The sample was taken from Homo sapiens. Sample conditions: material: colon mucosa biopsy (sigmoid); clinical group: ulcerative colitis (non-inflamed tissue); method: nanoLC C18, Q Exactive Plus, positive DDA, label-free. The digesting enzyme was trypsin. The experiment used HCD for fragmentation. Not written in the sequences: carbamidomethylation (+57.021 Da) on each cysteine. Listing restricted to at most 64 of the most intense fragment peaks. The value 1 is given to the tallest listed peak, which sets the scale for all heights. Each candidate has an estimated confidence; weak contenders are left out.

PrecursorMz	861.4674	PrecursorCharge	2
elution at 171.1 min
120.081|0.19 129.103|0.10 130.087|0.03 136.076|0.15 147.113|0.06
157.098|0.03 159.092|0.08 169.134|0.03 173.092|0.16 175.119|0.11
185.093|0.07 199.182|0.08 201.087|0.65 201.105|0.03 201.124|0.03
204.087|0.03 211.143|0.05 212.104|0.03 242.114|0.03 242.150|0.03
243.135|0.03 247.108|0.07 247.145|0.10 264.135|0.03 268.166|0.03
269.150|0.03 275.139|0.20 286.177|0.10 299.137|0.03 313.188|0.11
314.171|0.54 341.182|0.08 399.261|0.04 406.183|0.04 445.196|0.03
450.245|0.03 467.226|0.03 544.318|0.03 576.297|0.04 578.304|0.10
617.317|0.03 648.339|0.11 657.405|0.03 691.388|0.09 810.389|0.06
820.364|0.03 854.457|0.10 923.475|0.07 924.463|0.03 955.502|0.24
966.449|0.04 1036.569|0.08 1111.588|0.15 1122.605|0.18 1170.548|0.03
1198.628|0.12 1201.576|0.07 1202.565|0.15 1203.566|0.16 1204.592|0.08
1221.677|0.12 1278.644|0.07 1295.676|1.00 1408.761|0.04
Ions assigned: y11 = 1295.68 | b2 = 201.09 | b3 = 314.17 | y7 = 955.50 | imm F = 120.08 | a2 = 173.09 | y9 = 1111.59 | imm Y = 136.08 | y10 = 1198.63 | y1 = 175.12 | y11^2+ = 648.34 | y4 = 578.30 | y6 = 854.46 | int. GV-28 = 129.10 | a3 = 286.18 | y5 = 691.39 | int. PSGV = 341.18 | int. PS = 185.09 | y11-17 = 1278.64 | int. LP = 211.14 | y12 = 1408.76 | int. GV = 157.10 | int. LQ = 242.15 | y3 = 450.25 | int. VT = 201.12 | int. EL = 243.14 | int. PSG = 242.11
Putative peptide: AELLPSGVTYLQFQR
Conf.: very strong
Modified residues: none
Formula: C79H124N20O23
Theoretical neutral mass: 1720.9148 Da
Precursor error: +3.1 ppm
Explained intensity: 65%
Bonds covered: 11 of 14
Taxon: Homo sapiens
Neutral mass: 1720.920 Da